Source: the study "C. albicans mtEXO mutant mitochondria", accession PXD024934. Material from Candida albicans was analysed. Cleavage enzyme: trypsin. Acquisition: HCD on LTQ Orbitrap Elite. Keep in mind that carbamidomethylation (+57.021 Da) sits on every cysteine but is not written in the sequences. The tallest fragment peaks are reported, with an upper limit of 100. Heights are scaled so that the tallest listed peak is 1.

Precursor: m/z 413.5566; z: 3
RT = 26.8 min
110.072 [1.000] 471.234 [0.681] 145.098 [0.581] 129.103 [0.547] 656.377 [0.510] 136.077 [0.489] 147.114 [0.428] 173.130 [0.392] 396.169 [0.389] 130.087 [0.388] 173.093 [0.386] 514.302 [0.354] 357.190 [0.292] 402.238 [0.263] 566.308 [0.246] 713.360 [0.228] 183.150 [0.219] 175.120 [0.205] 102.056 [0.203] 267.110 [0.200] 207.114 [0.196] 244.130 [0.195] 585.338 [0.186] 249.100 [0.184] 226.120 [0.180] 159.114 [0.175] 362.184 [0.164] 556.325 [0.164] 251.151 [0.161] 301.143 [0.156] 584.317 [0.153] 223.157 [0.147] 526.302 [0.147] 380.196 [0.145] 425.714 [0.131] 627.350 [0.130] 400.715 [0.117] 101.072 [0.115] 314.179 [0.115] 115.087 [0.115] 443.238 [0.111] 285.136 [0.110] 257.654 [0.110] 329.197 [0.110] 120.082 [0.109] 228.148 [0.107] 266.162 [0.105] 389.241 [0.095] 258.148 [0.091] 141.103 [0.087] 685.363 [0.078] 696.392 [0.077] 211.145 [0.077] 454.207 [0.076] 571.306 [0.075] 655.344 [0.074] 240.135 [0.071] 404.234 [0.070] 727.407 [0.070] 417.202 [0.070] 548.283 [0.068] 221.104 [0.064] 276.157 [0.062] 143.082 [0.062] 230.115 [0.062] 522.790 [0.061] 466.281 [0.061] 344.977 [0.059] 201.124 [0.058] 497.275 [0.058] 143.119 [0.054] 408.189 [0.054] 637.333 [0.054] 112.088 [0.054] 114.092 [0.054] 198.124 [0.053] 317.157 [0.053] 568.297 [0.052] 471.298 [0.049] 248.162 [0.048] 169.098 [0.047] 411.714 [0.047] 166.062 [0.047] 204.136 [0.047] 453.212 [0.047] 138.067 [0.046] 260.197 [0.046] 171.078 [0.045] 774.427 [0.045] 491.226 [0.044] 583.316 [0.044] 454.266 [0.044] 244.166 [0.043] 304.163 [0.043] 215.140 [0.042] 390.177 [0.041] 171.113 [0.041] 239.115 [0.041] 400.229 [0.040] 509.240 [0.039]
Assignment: RAENIEHLEK, 99%
Calculated mass: 1237.6415 Da
Mass error: +5.2 ppm
Bond coverage: 8 of 9
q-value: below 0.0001
Source protein: Rho family guanine nucleotide exchange factor (CDC24, A0A1D8PNB5)
Protein positions: 465-474
Peak labels: {"102.056": "imm E", "110.072": "imm H", "112.088": "imm R-17", "129.103": "y(1)-18", "130.087": "y(1)-17", "147.114": "y(1)", "228.148": "b(2)", "258.148": "y(2)-18", "276.157": "y(2)", "329.197": "a(3)", "357.190": "b(3)", "362.184": "internal IEH-18", "380.196": "internal IEH", "389.241": "y(3)", "417.202": "b(7)-17^2+", "425.714": "b(7)^2+", "443.238": "a(4)", "454.207": "b(4)-17", "471.234": "b(4)", "509.240": "internal EHLE", "526.302": "y(4)", "556.325": "a(5)", "566.308": "b(5)-18", "584.317": "b(5)", "637.333": "y(5)-18", "655.344": "y(5)", "685.363": "a(6)", "713.360": "b(6)"}